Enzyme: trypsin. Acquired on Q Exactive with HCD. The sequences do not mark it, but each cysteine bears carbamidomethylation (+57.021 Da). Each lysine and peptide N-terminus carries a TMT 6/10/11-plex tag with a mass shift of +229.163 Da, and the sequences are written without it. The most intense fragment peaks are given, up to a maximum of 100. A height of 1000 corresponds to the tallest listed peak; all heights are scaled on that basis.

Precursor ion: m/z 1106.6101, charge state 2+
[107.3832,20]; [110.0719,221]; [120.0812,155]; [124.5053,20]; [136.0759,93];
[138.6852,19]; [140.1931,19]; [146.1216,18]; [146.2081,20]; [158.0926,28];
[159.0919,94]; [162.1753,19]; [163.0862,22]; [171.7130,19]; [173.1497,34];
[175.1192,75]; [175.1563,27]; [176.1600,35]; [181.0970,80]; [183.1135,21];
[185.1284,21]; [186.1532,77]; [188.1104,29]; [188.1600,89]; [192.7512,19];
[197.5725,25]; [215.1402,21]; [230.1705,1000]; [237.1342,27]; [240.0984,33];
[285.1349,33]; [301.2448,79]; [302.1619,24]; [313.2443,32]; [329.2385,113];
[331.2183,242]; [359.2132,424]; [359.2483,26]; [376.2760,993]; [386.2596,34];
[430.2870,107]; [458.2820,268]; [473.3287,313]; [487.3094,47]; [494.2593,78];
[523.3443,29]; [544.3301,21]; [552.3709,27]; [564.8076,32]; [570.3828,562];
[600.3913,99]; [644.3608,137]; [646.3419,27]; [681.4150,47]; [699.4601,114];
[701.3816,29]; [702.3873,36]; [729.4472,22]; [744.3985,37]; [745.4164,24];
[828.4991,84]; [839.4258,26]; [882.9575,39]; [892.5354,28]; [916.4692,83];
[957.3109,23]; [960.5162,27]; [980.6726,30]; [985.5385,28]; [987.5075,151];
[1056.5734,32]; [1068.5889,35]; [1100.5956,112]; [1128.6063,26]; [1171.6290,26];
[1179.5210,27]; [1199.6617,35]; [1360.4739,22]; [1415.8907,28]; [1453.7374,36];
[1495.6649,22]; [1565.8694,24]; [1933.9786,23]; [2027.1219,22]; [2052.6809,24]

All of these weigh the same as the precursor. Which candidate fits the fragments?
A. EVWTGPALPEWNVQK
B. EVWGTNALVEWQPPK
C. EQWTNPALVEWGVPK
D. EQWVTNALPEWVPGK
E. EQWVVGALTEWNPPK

EVWGTNALVEWQPPK, labeled B. b and y ions matched to peaks: 5 for A, 11 for B, 3 for C, 4 for D and 5 for E.

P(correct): 99%
Matched peaks:
  159.0919 imm(W)
  185.1284 internal AL
  230.1705 whole tag
  331.2183 a1
  359.2132 b1
  359.2483 y1-NH3
  376.2760 y1
  430.2870 a2
  458.2820 b2
  473.3287 y2
  552.3709 y3-H2O
  570.3828 y3
  644.3608 b3
  681.4150 y4-NH3
  701.3816 b4
  916.4692 b6
  987.5075 b7
  1100.5956 b8
  1199.6617 b9